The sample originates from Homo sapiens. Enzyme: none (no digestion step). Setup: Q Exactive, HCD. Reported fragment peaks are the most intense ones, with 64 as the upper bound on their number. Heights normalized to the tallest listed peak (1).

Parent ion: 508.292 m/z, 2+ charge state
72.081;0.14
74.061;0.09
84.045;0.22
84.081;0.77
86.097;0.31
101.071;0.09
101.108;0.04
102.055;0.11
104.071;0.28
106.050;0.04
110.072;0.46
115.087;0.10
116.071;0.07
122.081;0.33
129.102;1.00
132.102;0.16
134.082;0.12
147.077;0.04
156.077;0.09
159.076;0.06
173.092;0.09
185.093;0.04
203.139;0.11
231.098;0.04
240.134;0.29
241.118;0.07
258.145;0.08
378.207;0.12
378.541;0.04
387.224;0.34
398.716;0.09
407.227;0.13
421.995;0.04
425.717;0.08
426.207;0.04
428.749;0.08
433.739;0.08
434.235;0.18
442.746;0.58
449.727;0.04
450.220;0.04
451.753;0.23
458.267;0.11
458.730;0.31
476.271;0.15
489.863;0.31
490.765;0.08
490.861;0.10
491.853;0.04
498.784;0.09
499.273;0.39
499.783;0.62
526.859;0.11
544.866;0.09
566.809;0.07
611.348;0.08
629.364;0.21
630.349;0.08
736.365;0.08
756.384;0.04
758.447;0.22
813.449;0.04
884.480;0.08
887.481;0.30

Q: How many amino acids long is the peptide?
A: Residue count: 9.

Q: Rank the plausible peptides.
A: KEKKDPSAL (0.99)

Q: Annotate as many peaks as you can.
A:
| m/z | ion |
|---|---|
| 132.10 | y1 |
| 203.14 | y2 |
| 387.22 | y4 |
| 630.35 | y6 |
| 758.45 | y7 |
| 887.48 | y8 |
| 258.15 | b2 |
| 629.36 | b5 |
| 813.45 | b7 |
| 407.23 | b7²⁺ |
| 884.48 | b8 |
| 442.75 | b8²⁺ |
| 240.13 | b2-H2O |
| 241.12 | b2-NH3 |
| 611.35 | b5-H2O |
| 398.72 | b7-NH3²⁺ |
| 433.74 | b8-H2O²⁺ |
| 434.24 | b8-NH3²⁺ |
| 101.11 | a1 |
| 499.78 | parent-NH3²⁺ |
| 84.05 | Imm-E-H2O |
| 84.08 | Imm-K-NH3 |
| 86.10 | Imm-L/I |
| 102.06 | Imm-E |

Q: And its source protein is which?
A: rRNA-processing protein FCF1 homolog (FCF1, Q9Y324), residues 35 to 43.

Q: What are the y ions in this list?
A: y1, y2, y4, y6, y7 and y8.

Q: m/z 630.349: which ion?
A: m/z 630.349 is y6: the last 6 residues (KDPSAL), charge 1+.